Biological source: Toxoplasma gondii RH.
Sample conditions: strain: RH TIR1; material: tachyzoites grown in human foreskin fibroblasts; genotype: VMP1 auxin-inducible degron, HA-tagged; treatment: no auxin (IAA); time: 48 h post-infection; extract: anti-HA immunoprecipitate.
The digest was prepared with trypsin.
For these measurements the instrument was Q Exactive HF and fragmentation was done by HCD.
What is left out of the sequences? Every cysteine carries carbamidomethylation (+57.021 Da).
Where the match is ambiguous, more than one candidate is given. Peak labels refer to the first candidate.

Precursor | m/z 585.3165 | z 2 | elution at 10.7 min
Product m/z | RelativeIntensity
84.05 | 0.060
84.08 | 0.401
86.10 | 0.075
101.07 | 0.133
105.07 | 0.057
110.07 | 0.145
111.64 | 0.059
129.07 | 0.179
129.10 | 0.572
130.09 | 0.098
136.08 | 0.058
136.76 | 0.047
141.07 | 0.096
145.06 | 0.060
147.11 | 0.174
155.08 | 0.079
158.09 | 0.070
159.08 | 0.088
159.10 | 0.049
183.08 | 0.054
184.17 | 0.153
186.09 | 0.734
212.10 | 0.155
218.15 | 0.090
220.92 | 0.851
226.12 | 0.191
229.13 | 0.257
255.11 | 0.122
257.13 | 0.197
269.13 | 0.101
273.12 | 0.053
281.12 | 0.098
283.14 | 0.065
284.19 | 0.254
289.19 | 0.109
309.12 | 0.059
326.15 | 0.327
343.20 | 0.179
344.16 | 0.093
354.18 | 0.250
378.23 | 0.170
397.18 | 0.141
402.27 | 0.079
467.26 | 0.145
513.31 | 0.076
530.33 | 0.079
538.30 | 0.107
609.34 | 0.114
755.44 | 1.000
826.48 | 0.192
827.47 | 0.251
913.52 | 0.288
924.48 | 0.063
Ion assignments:
y1 +K	147.11
y2 +A	218.15
y3 +A	289.19
y4 +L	402.27
y5 +Q	530.33
y7 +PQ	755.44
y7^2	378.23
y8 +A	826.48
y9 +S	913.52
b2 +AG	129.07
b3 +G	186.09
b4 +A	257.13
b5 +S	344.16
y1-H2O	129.10
y1-NH3	130.09
y5-NH3	513.31
b5-H2O	326.15
b6-H2O	397.18
a2	101.07
a3	158.09
a4	229.13
int(AS-H2O)	141.07
int(AS)	159.08
int(PQ)	226.12
int(GGAS)	273.12
int(PQQ)	354.18
int(PQQL)	467.26
int(PQQLA)	538.30
int(PQQLAA)	609.34
imm Q-NH3	84.05
imm K-NH3	84.08
imm L/I	86.10
Putative peptide: AGGASAPQQLAAK, 99%
Modified residues: none; Formula: C49H84N16O17; Explained intensity: 69%; Bond coverage: 10 of 12; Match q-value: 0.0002; Neutral mass: 1168.618 Da